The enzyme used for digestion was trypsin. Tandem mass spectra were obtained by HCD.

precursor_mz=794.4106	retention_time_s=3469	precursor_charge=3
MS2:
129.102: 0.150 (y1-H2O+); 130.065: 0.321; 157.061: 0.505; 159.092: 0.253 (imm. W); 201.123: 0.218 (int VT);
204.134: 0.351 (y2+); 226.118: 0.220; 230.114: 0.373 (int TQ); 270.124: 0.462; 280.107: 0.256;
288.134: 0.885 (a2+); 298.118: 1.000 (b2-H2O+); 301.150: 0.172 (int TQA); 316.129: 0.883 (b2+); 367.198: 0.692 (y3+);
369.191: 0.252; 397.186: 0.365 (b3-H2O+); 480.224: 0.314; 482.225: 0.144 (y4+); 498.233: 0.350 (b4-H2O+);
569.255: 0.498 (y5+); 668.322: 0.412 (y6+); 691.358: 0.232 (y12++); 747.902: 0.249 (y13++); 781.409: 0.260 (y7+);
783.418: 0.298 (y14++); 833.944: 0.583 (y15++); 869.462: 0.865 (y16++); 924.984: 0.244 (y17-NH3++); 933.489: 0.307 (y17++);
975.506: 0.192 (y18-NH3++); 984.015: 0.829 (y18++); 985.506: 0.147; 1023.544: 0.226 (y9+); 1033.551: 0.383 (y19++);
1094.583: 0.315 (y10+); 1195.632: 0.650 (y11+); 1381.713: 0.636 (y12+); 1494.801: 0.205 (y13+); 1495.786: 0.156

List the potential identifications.
EWVTQATALWTANKIVSDYGK
ID confidence: very strong
Alternative assignments: n/a

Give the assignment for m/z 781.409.
Ion y7+ is the peak at m/z 781.409: the last 7 residues (IVSDYGK), charge 1+.

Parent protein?
Carboxypeptidase A2 (CPA2, P48052), residues 182 to 202.

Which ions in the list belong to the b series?
b2.